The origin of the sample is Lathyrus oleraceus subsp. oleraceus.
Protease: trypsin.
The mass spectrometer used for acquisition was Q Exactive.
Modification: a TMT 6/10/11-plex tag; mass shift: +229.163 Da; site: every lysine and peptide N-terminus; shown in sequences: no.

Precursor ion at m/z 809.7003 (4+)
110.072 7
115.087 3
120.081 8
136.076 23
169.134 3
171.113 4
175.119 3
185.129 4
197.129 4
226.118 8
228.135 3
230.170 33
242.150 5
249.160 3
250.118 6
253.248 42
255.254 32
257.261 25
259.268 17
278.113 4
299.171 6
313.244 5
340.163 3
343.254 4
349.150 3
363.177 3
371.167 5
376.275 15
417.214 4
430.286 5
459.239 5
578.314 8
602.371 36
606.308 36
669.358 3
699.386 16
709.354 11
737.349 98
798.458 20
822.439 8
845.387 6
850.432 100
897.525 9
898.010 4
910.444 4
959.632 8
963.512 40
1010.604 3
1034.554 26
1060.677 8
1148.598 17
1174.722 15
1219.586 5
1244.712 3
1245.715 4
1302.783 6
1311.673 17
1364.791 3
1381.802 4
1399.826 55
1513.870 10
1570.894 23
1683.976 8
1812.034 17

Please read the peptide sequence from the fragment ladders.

The precursor's neutral mass is 3234.772 Da, given m/z 809.7003 and charge 4+.

Beginning at water plus a proton (19.018), read the y ions from the C-terminus:
y1 376.275: +357.257 = K(+229.16)
y3 602.371: +226.096 = a gap that fits E + P (order open)
y4 959.632: +357.261 = K(+229.16)
y5 1060.677: +101.045 = T
y6 1174.722: +114.045 = N
y7 1302.783: +128.061 = Q
y8 1399.826: +97.043 = P
y9 1513.870: +114.044 = N
y10 1570.894: +57.024 = G
y11 1683.976: +113.082 = L/I
y? 1812.034: +128.058 = a gap that fits Q, or A + G (order open)
Interval from the last y ion to the full peptide (MH+): 1423.75 = a gap, left open

Stepping through the b ions from the N-terminus, beginning from a proton (1.007):
b? 459.239: +458.232 = a gap that fits D + N, after taking off the terminal +229.16 (order open)
b? 606.308: +147.069 = F
b? 737.349: +131.041 = M
b? 850.432: +113.083 = L/I
b? 963.512: +113.080 = L/I
b? 1034.554: +71.042 = A
b? 1148.598: +114.044 = N

Between the cleavages of b 1148.598 and y 1812.034, by the precursor mass: 276.15 = a gap that fits L/I + Y (order open)

So far the sequence reads (458.232 Da)FMLLAN(276.15 Da)(128.058 Da)LGNPQNTK(226.096 Da)K, with masses in place of the unread parts. I and L are not distinguished.

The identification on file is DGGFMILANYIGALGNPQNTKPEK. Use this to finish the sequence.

The gap of 458.232 is [TMT6plex]-DGG, calculated 458.233.
The gap of 276.15 is YI, calculated 276.147.
The gap of 128.058 is GA, calculated 128.059.
The gap of 226.096 is PE, calculated 226.095.
Calculated mass 3234.768 Da; observed 3234.772 Da.

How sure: 99%
Peak identities: y1 (376.275); y3 (602.371); y4 (959.632); y5 (1060.677); y6 (1174.722); y7 (1302.783); y8 (1399.826); y9 (1513.870); y10 (1570.894); y11 (1683.976); y13 (1812.034); b3 (459.239); b4 (606.308); b5 (737.349); b6 (850.432); b7 (963.512); b8 (1034.554); b9 (1148.598); y13-H2O++ (897.525); y13-NH3++ (898.010); a4 (578.314); a5 (709.354); a6 (822.439); internal IG (171.113); internal LA (185.129); internal PQ (226.118); internal IGA (242.150); internal NY-CO (250.118); internal NY (278.113); internal LAN (299.171); internal NPQ (340.163); internal ANY (349.150); F immonium (120.081); Y immonium (136.076); whole tag (230.170)